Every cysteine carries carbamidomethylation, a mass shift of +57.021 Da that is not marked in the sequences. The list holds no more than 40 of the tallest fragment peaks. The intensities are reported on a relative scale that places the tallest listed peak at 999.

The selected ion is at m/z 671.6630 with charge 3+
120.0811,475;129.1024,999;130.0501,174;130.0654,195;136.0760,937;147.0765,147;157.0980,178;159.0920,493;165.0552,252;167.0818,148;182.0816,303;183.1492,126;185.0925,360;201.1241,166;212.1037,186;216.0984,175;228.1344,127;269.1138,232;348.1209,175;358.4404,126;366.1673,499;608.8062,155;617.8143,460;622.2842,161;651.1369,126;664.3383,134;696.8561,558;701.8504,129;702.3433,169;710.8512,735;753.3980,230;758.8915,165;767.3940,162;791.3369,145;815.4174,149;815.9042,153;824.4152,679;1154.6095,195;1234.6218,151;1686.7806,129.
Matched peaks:
y1 +Y 182.0816
y2 +S 269.1138
y3 +P 366.1673
b5 622.2842
b10 1234.6218
b10++ 617.8143
b11++ +W 710.8512
b12++ +I 767.3940
b13++ +N 824.4152
b3-H2O 348.1209
b10-H2O++ 608.8062
b11-H2O++ 701.8504
b11-NH3++ 702.3433
b13-H2O++ 815.4174
b13-NH3++ 815.9042
int PS-CO 157.0980
int PS-H2O 167.0818
int PS 185.0925
int IS 201.1241
int NP 212.1037
int SQ 216.0984
int IN 228.1344
imm. Y 136.0760
imm. W 159.0920
Match: DSYKQQRISQWINPSY
Confidence in the match: strong
PTMs: none; Formula: C90H133N25O28; Calculated monoisotopic mass: 2011.9752 Da; Error: -4.0 ppm; Explained intensity: 63%; Bonds covered: 7 of 15; Taxon: Trichoplusia ni; Residues whose order the peaks leave open: D1-Q5, Q6-Q10

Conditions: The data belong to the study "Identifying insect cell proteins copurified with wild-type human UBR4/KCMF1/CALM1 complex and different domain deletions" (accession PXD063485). The biological source of the sample is Trichoplusia ni. Experimental condition: strain: High Five cells; material: purified recombinant human UBR4/KCMF1/CALM1 complex with copurified insect proteins; extract: HisTrap affinity and size-exclusion purification. Enzyme used for proteolysis: Asp-N. These are HCD spectra acquired on Orbitrap Exploris 480.